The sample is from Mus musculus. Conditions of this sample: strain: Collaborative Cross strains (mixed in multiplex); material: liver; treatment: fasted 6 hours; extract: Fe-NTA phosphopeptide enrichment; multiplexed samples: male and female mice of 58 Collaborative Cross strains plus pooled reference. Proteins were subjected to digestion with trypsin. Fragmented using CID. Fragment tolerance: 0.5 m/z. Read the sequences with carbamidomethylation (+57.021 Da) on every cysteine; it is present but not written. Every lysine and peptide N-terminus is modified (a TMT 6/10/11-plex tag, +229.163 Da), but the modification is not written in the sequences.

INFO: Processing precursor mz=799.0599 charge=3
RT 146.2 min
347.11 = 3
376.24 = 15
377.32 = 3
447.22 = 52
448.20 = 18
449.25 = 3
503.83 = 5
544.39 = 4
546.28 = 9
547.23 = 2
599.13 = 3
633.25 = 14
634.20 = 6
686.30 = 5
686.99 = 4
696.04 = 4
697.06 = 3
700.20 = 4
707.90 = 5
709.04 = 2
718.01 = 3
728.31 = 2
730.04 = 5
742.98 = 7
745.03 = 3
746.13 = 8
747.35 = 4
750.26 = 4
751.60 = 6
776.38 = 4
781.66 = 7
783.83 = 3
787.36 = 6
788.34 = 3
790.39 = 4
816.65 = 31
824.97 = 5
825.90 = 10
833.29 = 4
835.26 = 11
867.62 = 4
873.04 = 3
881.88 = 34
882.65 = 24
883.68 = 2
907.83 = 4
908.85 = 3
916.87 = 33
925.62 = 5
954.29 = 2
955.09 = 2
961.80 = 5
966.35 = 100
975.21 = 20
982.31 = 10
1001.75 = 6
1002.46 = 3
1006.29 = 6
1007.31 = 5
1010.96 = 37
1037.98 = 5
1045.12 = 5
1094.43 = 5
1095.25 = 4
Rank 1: SWIEEQEM[Oxidation]GS[Phospho]FLSVAK
P(correct): 85%
Alternative assignments: none of these [15%]
Modifications: oxidation on M8 and phosphorylation on S10
Calculated monoisotopic mass: 2394.1584 Da
Precursor error: -0.2 ppm
Bonds covered: 6 of 15
Source protein: Cytosol aminopeptidase (Lap3, Q9CPY7)
Protein positions: 238-253
Protein's organism: Mus musculus
Order not fixed by the main ion series: S1-E4, E5-Q6, E7-L12
Assignments:
347.11 = 3 = ?
376.24 = 15 = y1
377.32 = 3 = y1+i
447.22 = 52 = y2
448.20 = 18 = y2+i
449.25 = 3 = ?
503.83 = 5 = ?
544.39 = 4 = ?
546.28 = 9 = y3
547.23 = 2 = y3+i
599.13 = 3 = ?
633.25 = 14 = y4 or y9^2
634.20 = 6 = ?
686.30 = 5 = ?
686.99 = 4 = ?
696.04 = 4 = ?
697.06 = 3 = ?
700.20 = 4 = ?
707.90 = 5 = ?
709.04 = 2 = ?
718.01 = 3 = ?
728.31 = 2 = ?
730.04 = 5 = ?
742.98 = 7 = ?
745.03 = 3 = ?
746.13 = 8 = ?
747.35 = 4 = ?
750.26 = 4 = ?
751.60 = 6 = ?
776.38 = 4 = ?
781.66 = 7 = ?
783.83 = 3 = ?
787.36 = 6 = ?
788.34 = 3 = ?
790.39 = 4 = ?
816.65 = 31 = ?
824.97 = 5 = ?
825.90 = 10 = y12^2
833.29 = 4 = ?
835.26 = 11 = ?
867.62 = 4 = ?
873.04 = 3 = ?
881.88 = 34 = b12^2
882.65 = 24 = ?
883.68 = 2 = ?
907.83 = 4 = ?
908.85 = 3 = ?
916.87 = 33 = b13-H2O^2 or b13-NH3^2
925.62 = 5 = ?
954.29 = 2 = ?
955.09 = 2 = ?
961.80 = 5 = ?
966.35 = 100 = ?
975.21 = 20 = b14^2
982.31 = 10 = ?
1001.75 = 6 = ?
1002.46 = 3 = b6
1006.29 = 6 = ?
1007.31 = 5 = ?
1010.96 = 37 = ?
1037.98 = 5 = ?
1045.12 = 5 = ?
1094.43 = 5 = ?
1095.25 = 4 = ?